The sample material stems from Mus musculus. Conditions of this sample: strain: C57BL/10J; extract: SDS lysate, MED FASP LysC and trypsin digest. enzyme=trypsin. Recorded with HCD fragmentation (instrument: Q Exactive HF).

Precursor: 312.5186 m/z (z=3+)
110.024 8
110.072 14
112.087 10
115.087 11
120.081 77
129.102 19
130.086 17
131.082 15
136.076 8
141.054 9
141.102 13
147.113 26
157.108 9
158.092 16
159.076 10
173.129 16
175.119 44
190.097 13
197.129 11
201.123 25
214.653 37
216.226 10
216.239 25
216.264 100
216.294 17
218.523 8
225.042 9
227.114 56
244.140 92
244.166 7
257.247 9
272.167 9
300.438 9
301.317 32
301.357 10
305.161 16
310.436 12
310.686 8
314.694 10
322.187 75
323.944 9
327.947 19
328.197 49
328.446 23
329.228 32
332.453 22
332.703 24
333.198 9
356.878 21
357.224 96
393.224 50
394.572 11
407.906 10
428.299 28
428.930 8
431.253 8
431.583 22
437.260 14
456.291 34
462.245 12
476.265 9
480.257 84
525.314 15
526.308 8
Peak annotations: y1 175.119; y2 322.187; y3 393.224; y4 480.257; b2 244.140; b3 357.224; b4 456.291; b5++ 272.167; y1-H2O 157.108; y1-NH3 158.092; y2-NH3 305.161; y4-H2O 462.245; b2-NH3 227.114; b5-H2O 525.314; a3 329.228; a4 428.299; int SA-CO 131.082; int SA 159.076; imm. R-NH3 112.087; imm. F 120.081
Peptide matches:
1. SRLVSAFR	confident
Modifications: none
Monoisotopic mass: 934.5348 Da
Precursor error: -0.9 ppm
Intensity explained: 51%
Bonds covered: 6 of 7
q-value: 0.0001
Source protein: Glutamate decarboxylase 1 (Gad1, P48318)
Protein's organism: Mus musculus
Observed mass: 934.534 Da